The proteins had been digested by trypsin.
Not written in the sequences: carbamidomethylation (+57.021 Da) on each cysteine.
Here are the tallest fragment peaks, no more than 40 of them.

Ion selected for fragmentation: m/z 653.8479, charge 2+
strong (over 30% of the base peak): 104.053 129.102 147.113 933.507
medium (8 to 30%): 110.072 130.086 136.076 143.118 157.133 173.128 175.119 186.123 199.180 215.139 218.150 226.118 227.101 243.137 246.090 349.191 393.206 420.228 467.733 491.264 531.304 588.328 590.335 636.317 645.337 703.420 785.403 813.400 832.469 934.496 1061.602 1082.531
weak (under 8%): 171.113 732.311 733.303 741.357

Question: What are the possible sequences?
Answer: {"MNKTELVAAMAK": 0.99}

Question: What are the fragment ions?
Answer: {"y1": 147.113, "y2": 218.150, "y3": 349.191, "y4": 420.228, "y5": 491.264, "y6": 590.335, "y7": 703.420, "y9": 933.507, "y10": 1061.602, "y10 2+": 531.304, "y11 2+": 588.328, "b2": 246.090, "y1-H2O": 129.102, "y1-NH3": 130.086, "p-NH3 2+": 645.337, "internal-VA-CO": 143.118, "internal-VA": 171.113, "imm. M": 104.053}

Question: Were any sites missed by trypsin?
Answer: 1 left uncut: after K3.